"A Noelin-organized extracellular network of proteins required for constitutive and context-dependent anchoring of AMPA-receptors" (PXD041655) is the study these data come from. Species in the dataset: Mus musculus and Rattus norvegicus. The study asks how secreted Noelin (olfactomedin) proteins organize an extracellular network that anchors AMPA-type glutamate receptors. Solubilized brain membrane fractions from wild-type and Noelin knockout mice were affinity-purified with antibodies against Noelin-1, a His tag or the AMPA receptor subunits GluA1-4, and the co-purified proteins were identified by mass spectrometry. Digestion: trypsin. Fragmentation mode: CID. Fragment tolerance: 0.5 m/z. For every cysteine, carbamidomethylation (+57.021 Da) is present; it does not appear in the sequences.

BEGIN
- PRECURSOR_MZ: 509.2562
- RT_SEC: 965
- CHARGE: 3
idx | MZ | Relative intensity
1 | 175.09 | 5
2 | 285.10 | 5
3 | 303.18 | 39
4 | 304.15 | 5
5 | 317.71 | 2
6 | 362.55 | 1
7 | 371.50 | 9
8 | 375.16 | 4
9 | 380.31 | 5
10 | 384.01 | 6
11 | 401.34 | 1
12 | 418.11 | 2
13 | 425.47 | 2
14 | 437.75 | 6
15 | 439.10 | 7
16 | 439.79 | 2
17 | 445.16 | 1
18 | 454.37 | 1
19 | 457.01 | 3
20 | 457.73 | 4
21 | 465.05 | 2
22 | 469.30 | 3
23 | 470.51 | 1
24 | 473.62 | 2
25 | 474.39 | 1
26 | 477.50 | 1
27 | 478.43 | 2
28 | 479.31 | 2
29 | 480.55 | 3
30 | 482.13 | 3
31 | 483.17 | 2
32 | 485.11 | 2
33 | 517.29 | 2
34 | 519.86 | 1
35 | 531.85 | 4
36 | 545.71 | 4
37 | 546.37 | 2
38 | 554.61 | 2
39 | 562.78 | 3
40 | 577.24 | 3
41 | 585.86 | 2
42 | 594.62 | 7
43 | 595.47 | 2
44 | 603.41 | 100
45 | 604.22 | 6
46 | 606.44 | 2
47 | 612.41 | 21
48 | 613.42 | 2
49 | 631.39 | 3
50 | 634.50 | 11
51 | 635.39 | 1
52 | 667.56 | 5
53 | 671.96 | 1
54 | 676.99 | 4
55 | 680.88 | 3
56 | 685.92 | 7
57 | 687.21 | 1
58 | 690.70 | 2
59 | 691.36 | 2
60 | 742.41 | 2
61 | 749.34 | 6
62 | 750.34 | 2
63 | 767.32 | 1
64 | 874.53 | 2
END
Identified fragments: y1+ +R 175.09, y3+ +DK 418.11, y5+ +NV 631.39, y6++ +Q 380.31, y7+ +D 874.53, y7++ 437.75, y9++ +LH 562.78, y11++ +HV 680.88, b5-H2O+ 634.50, b6-H2O+ 749.34, y2+ or b2+ 303.18, y6-H2O++ or y6-NH3++ 371.50, b10-H2O++ or y10-H2O++ 603.41, b10++ or y10++ 612.41, b5-H2O+ isotope 635.39, b6-H2O+ isotope 750.34
Putative peptide: [Formyl]-HHVLHDQNVDKR
Conf.: fairly high
Elemental formula: C64H100N24O20
Calculated mass: 1524.7546 Da
Precursor error: -5.1 ppm
Bond coverage: 7 of 11
Observed mass: 1524.747 Da